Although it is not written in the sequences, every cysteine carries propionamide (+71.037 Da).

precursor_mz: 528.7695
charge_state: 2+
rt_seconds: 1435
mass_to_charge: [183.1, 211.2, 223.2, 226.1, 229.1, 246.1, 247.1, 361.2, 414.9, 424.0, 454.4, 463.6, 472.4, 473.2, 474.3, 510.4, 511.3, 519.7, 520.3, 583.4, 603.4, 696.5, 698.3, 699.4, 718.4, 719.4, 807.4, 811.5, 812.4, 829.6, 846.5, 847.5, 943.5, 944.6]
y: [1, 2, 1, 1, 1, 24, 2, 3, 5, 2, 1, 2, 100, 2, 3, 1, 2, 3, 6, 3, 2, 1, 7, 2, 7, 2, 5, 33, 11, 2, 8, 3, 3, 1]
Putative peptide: IPQDEIDAR, confident
PTMs: none
Chemical formula: C44H73N13O17
Calculated mass: 1055.5247 Da
Precursor error: -0.3 ppm
Share of listed intensity explained: 84%
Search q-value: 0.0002
Neutral mass: 1055.524 Da
Peak labels: [(211.2, "b2"), (246.1, "y2"), (361.2, "y3"), (414.9, "y7-H2O++"), (424.0, "y7++"), (472.4, "y8++"), (474.3, "y4"), (583.4, "b5"), (603.4, "y5"), (718.4, "y6"), (719.4, "y6 13C"), (811.5, "b7"), (812.4, "b7 13C"), (846.5, "y7"), (847.5, "y7 13C"), (943.5, "y8"), (944.6, "y8 13C")]

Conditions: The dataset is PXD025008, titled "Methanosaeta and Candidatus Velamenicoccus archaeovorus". Recorded for this sample: run type: fraction series; organism: Methanosaeta and Candidatus Velamenicoccus archaeovorus (enrichment culture); material: cells; medium: methanogenic medium with limonene as carbon source; extract: 10 000 S pellet (10kS cells); fraction: gel slice 04. The protein sample was treated with trypsin for digestion. Which instrument and fragmentation? LTQ Orbitrap Velos and CID. Low-resolution MS/MS; allow 0.5 m/z on fragment masses.